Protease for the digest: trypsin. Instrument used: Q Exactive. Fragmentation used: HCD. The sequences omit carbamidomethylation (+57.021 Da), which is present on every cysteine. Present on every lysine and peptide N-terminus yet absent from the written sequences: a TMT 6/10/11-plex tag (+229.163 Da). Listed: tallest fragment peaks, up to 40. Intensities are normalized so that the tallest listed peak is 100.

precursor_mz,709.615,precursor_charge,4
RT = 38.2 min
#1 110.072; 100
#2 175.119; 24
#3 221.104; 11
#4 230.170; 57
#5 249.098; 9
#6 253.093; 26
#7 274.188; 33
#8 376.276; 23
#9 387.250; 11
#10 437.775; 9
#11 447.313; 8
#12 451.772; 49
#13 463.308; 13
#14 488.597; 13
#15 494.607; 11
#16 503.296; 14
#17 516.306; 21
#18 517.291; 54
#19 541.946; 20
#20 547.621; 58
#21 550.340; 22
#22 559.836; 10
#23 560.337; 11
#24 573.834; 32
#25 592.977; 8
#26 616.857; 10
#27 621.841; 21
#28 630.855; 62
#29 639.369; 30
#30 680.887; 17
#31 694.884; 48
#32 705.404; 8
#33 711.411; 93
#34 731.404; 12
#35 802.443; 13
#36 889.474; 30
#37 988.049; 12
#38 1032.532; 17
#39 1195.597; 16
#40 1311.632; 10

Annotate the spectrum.
175.119  y1 +R
274.188  y2 +V
731.404  y6
802.443  y7 +A
889.474  y8 +S
1032.532  y9 +E[+14.0157]
1195.597  y10 +Y
387.250  b3++ +GKE
451.772  b4++ +E
517.291  b5++ +M
573.834  b6++ +L
630.855  b7++ +N
694.884  b8++ +Q
547.621  b10+++ +HD
253.093  internal-HD
110.072  imm. H
230.170  intact tag

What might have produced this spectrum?
GKEEMLNQHDYE[+14.0157]SASLQEVR
Confidence in the match: 0.90

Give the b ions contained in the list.
b3, b4, b5, b6, b7, b8 and b10.

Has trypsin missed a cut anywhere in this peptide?
Yes, 1; the enzyme did not cut after K2.

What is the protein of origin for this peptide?
Alpha-actinin-3 (Actn3, O88990), residues 425 to 444.

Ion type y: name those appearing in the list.
y1, y2, y6, y7, y8, y9 and y10.